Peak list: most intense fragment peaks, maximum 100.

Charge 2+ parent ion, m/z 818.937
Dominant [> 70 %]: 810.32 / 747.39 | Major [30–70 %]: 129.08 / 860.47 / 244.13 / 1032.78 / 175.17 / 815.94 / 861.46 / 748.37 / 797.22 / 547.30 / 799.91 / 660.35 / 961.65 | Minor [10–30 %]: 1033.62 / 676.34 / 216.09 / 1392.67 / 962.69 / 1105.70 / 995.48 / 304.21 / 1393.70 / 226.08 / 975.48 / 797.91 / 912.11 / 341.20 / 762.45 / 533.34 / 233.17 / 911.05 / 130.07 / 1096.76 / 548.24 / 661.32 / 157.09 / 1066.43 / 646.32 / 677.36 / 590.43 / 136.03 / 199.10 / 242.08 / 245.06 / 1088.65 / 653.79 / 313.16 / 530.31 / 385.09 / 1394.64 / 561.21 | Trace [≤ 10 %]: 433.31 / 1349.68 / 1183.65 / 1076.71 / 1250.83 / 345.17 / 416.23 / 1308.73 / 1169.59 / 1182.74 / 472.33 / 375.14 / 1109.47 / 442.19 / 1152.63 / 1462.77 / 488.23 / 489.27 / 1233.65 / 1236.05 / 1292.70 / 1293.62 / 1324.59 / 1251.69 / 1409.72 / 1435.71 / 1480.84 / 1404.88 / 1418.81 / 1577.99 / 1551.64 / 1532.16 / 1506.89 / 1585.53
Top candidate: RTSSEDNLYLAVLR (very high, 98%)
Modified residues: none; Formula: C70H117N21O24; Theoretical neutral mass: 1635.8580 Da; Intensity explained: 29%; Backbone bonds with an ion: 9 of 13; Protein match: Isoform PLEC-1A of Plectin (Plec, Q9QXS1-3); Precursor neutral mass: 1635.859 Da; Order not fixed by the main ion series: T2-S3, S4-E5, N7-Y9
Peak annotations: 129.08 = a1 | 136.03 = immonium Y | 157.09 = y1-H2O | 175.17 = y1 | 345.17 = b3 | 533.34 = a5 | 561.21 = b5 | 590.43 = b10++ | 676.34 = b6 | 677.36 = b6 iso1 | 810.32 = prec-H2O++ | 961.65 = y8 | 962.69 = y8 iso1 | 1066.43 = b9 | 1076.71 = y9 | 1233.65 = b11-NH3 | 1250.83 = b11 | 1251.69 = b11 iso1 | 1292.70 = y11 | 1293.62 = y11 iso1 | 1349.68 = b12 | 1480.84 = y13

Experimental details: Source organism: Mus musculus. Conditions of this sample: strain: TX1072 female embryonic stem cell line or derived clone; material: embryonic stem cell nuclear extract; extract: anti-FLAG immunoprecipitation, on-bead digest. Protease for the digest: trypsin. The peptide ions were fragmented by HCD; the mass spectrometer was Orbitrap Fusion. Fragment masses are of low resolution, good to about 0.5 m/z.